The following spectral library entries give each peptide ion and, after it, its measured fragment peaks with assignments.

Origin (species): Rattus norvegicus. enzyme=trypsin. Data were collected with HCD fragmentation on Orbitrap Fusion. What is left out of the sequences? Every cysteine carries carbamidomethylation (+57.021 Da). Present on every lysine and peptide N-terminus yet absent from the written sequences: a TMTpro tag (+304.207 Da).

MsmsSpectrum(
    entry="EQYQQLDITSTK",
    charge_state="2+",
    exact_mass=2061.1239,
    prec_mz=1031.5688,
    mz=[173.500, 230.170, 232.177, 233.180, 305.215, 388.288, 406.262, 420.188, 434.257, 451.284, 451.320, 534.320, 552.367, 562.315, 639.400, 697.384, 725.379, 740.447, 742.405, 825.442, 853.437, 853.531, 870.464, 953.501, 968.558, 981.495, 1023.057, 1066.584, 1081.642, 1094.579, 1192.582, 1192.673, 1209.606, 1209.698, 1322.690, 1337.760, 1423.734, 1902.003, 1906.008, 1907.008],
    relInt=[3134, 5587, 1023, 2476, 4118, 1367, 2028, 953, 10000, 848, 7041, 1354, 4614, 8032, 6618, 3570, 5550, 6348, 956, 1355, 6217, 4031, 1792, 1348, 4227, 6159, 1429, 943, 1769, 2781, 1253, 708, 7456, 1297, 2444, 830, 912, 971, 821, 1549],
    assignment=["", "", "", "", "intact tag", "", "a1", "QYQ internal", "b1", "", "y1", "a2", "y2", "b2", "y3", "a3", "b3", "y4", "y10-NH3++", "a4", "b4", "y5", "", "a5", "y6", "b5", "parent-NH3++", "a6", "y7", "b6", "b7-NH3", "y8-NH3", "b7", "y8", "b8", "y9", "b9", "", "", ""]
)
Match confidence: 0.99

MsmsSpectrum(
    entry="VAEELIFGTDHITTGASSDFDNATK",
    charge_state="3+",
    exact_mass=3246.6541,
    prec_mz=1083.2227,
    mz=[120.081, 173.501, 223.155, 225.098, 230.170, 233.180, 253.093, 305.214, 376.288, 383.167, 404.283, 421.172, 423.748, 451.320, 475.320, 480.290, 530.235, 552.367, 604.362, 623.404, 733.405, 735.898, 737.447, 744.904, 758.901, 801.446, 815.444, 846.489, 852.474, 856.962, 865.967, 959.572, 999.541, 1106.641, 1163.662, 1201.601, 1288.634, 1379.737, 1416.693, 1618.787],
    relInt=[1399, 1191, 1070, 1895, 3091, 1361, 1038, 3457, 2056, 1116, 4739, 1455, 1406, 7388, 2073, 2029, 1233, 5146, 2690, 2416, 7002, 1013, 4421, 5654, 7588, 1351, 1797, 10000, 1375, 1917, 1832, 8501, 2407, 3147, 1100, 1284, 1414, 4509, 1132, 1448],
    assignment=["immonium F", "", "", "DH-CO internal", "", "", "DH internal", "intact tag", "a1", "", "b1", "FGTD internal", "", "y1", "b2", "", "", "y2", "b3", "y3", "b4", "", "y4", "", "b11++", "", "b12++", "b5", "y5", "b13-H2O++", "b13++", "b6", "y6", "b7", "b8", "y8", "y9", "b10", "y11", "y13"]
)
Match confidence: 0.99